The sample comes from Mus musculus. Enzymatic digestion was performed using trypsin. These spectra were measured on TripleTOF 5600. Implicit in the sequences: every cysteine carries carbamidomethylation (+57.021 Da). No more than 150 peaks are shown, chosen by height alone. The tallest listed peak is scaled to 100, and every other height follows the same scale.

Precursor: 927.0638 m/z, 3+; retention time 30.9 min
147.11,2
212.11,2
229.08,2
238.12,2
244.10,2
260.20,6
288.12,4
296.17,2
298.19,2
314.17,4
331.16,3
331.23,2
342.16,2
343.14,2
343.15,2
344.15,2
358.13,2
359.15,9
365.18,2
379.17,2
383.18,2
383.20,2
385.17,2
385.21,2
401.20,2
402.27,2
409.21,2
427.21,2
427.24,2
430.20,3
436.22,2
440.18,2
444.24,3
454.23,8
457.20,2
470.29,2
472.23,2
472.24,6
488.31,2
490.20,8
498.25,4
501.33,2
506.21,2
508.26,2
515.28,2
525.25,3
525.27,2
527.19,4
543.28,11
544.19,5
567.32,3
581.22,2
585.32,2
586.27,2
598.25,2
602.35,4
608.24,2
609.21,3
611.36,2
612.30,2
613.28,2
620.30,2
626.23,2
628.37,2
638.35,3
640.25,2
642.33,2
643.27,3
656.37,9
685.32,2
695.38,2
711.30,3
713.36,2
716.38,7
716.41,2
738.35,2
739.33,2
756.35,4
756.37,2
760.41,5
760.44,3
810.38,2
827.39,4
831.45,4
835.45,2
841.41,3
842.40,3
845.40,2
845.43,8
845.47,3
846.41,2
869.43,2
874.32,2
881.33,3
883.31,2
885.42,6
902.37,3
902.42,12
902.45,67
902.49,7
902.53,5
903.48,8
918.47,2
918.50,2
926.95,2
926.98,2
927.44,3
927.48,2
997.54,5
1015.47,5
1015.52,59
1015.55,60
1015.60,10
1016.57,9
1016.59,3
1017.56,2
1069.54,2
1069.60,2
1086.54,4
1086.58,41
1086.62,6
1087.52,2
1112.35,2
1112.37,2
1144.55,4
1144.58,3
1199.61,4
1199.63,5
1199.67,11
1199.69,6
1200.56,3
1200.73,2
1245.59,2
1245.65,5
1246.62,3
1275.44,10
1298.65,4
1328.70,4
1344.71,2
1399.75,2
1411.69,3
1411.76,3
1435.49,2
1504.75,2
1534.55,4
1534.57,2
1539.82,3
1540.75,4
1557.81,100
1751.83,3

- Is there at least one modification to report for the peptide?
  Yes. What should be reported: oxidation on M6 and oxidation on M7.

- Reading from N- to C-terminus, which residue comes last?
  Lysine [K].

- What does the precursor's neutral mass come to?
  Taking the proton mass 1.00728 off the m/z and then multiplying by 3 gives 2778.170 Da.

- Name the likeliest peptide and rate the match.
  - MTEQPM(ox)M(ox)CAYCVTEPSAGSDVAAIK - probable, 90%
- M(ox)TEQPM(ox)MCAYCVTEPSAGSDVAAIK - outside chance, 5%

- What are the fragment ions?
  y2 = 260.20, y3 = 331.23, y4 = 402.27, b4 = 490.20, y5 = 501.33, y8 = 760.41, y9 = 831.45, b7 = 881.33, y10 = 918.50, y11-H2O = 997.54, y11 = 1015.55, b9 = 1112.37, y12 = 1144.58, y13 = 1245.65, b10 = 1275.44, y14 = 1344.71, b11 = 1435.49, y15 = 1504.75, b12 = 1534.55

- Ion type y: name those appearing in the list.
  y2, y3, y4, y5, y8, y9, y10, y11, y12, y13, y14 and y15.

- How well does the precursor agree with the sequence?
  The m/z should be 927.0632 in theory, so the error is +0.6 ppm.

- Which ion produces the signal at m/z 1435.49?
  The ion b11 gives the peak at m/z 1435.49; it corresponds to the first 11 residues (MTEQPMMCAYC), charge 1+.